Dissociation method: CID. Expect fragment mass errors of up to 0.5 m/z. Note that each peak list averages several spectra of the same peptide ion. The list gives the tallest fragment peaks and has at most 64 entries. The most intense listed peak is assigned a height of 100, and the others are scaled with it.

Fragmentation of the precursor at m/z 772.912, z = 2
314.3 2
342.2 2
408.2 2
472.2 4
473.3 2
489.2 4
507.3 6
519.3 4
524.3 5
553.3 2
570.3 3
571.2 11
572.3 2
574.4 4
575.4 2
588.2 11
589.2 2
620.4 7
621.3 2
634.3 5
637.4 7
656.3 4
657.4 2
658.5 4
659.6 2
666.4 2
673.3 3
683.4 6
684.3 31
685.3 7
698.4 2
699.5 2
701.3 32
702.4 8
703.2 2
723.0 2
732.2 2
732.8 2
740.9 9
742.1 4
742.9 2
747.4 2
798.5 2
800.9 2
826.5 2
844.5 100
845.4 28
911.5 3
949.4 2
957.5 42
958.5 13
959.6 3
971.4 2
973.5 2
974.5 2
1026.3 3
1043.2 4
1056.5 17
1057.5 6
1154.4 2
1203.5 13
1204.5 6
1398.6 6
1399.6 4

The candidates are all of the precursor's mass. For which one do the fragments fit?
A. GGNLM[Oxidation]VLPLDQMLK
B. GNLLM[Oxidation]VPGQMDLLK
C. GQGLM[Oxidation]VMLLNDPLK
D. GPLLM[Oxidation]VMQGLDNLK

Best fit: A

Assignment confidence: 99%
Ion assignments: b4 342.2, b5-NH3 472.2, b5-NH3 13C 473.3, b5 489.2, y4 519.3, b6-H2O 570.3, b6-NH3 571.2, b6-NH3 13C 572.3, b6 588.2, b6 13C 589.2, y5 634.3, a7 673.3, b7-H2O 683.4, b7-NH3 684.3, b7-NH3 13C 685.3, b7 701.3, b7 13C 702.4, y7 844.5, y7 13C 845.4, b9 911.5, y8 957.5, y8 13C 958.5, y9 1056.5, y9 13C 1057.5, y10 1203.5, y10 13C 1204.5, b13 1398.6, b13 13C 1399.6